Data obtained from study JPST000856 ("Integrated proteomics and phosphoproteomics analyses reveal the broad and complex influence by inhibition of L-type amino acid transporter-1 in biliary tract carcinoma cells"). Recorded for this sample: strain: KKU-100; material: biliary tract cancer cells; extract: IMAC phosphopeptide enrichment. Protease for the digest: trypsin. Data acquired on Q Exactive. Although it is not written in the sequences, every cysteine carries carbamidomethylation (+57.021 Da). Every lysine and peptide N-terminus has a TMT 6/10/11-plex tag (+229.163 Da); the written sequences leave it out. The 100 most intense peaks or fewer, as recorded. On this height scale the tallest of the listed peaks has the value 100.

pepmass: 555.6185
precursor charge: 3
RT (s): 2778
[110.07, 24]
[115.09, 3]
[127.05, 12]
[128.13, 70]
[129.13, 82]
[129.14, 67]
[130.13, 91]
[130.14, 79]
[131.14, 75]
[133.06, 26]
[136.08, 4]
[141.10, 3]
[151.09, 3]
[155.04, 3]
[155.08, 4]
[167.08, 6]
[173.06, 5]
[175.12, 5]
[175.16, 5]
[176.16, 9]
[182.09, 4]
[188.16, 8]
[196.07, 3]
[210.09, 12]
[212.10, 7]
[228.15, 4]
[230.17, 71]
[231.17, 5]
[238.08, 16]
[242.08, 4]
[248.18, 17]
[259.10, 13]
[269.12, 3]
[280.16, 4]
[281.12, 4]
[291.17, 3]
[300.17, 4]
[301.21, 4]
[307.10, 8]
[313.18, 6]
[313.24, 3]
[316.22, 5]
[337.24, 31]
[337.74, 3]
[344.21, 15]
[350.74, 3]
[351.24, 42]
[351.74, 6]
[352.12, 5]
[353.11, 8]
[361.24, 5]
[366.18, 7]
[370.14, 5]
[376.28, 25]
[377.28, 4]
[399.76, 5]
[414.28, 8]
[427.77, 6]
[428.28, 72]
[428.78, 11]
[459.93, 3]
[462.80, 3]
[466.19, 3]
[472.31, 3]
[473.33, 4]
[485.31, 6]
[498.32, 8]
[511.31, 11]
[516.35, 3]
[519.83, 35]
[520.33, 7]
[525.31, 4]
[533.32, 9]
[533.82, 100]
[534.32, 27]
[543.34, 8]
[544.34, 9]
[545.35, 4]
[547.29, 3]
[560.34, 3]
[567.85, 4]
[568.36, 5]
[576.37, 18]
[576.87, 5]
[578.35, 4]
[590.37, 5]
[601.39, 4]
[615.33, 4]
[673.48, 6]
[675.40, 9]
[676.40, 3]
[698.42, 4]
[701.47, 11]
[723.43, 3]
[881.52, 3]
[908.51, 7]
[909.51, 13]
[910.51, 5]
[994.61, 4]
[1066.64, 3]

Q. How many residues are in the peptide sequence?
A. Residue count: 11.

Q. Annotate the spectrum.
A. 128.13 (reporter), 129.13 (reporter), 129.14 (reporter), 130.13 (reporter), 130.14 (reporter), 131.14 (reporter), 133.06 (y(1)+), 173.06 (y(2)-NH3+), 230.17 (cleaved tag), 231.17 (cleaved tag M+1), 259.10 (y(3)-H3PO4+), 269.12 (int(GPN)), 316.22 (a(1)+), 344.21 (b(1)+), 351.24 (b(2)++), 351.74 (b(2)++ M+1), 366.18 (int(PGPN)), 399.76 (b(3)++), 428.28 (b(4)++), 428.78 (b(4)++ M+1), 525.31 (b(6)-NH3++), 533.82 (b(6)++), 534.32 (b(6)++ M+1), 590.37 (b(7)++), 673.48 (a(2)+), 701.47 (b(2)+), 1066.64 (b(6)+)

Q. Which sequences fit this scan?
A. {"NKPGPNIES(+79.97)GN": "99%"}

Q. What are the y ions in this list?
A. y1.

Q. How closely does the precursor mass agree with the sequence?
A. Theoretical m/z 555.6185; mass error 0.0 ppm.